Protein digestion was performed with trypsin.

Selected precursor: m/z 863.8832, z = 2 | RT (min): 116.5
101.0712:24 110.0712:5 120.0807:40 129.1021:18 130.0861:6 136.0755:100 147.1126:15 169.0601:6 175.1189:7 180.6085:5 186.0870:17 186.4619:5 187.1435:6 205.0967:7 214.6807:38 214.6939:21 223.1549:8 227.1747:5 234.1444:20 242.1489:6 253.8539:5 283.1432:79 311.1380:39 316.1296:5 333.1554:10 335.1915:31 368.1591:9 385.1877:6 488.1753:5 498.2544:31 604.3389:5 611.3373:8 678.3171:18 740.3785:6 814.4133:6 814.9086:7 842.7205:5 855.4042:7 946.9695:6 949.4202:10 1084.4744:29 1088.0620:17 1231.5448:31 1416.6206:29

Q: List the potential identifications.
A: YFGQFNDDELYTSK (0.99)

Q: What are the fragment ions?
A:
147.11 y1
234.14 y2
335.19 y3
498.25 y4
611.34 y5
740.38 y6
855.40 y7
1084.47 y9
1231.54 y10
1416.62 y12
311.14 b2
368.16 b3
129.10 y1-H2O
130.09 y1-NH3
283.14 a2
186.09 int GQ
205.10 int FG
333.16 int FGQ
101.07 imm Q
120.08 imm F
136.08 imm Y

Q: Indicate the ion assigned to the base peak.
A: Assignment for m/z 136.0755: imm Y, i.e. the immonium ion of tyrosine.

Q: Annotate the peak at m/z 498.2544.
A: The signal at m/z 498.2544 corresponds to y4, namely the last 4 residues (YTSK), charge 1+.

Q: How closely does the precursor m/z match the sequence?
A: The calculated m/z is 863.8834, so the error is -0.2 ppm.